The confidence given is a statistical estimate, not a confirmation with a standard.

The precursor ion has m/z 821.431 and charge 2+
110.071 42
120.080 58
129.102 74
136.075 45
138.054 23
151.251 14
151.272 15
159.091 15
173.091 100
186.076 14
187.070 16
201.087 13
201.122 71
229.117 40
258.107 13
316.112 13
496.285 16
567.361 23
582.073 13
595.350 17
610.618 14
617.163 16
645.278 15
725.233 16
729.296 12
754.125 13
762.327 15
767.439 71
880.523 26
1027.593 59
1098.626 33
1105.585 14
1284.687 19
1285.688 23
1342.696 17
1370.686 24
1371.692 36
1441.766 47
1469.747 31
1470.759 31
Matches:
  DLEGEAFLPLREVPG - secure
Elemental formula: C74H116N18O24 | Matched intensity: 68% | Bonds covered: 8 of 14 | Protein's organism: Homo sapiens | Measured neutral mass: 1640.847 Da
Peak annotations: Imm-F 120.080, y2 173.091, int EG 187.070, int EA 201.087, a2 201.122, b2 229.117, int GEA 258.107, int EGE 316.112, int PLRE 496.285, int PLREV 595.350, b7 762.327, y7 767.439, y8 880.523, y9 1027.593, y10 1098.626, y12 1284.687, y12 isotope 1285.688, a12 1342.696, b12 1370.686, b12 isotope 1371.692, a13 1441.766, b13 1469.747, b13 isotope 1470.759

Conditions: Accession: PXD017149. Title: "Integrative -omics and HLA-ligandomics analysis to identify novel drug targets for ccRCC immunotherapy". The sample was obtained from Homo sapiens. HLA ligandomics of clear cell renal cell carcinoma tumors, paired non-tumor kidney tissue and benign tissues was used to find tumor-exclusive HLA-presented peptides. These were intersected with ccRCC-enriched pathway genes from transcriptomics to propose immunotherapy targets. Sample conditions: material: tumor tissue; clinical group: clear cell renal cell carcinoma; extract: HLA class II peptides (Tü39 and L243 immunoprecipitation). Protease: none. The instrument was LTQ Orbitrap, and the fragmentation method was HCD.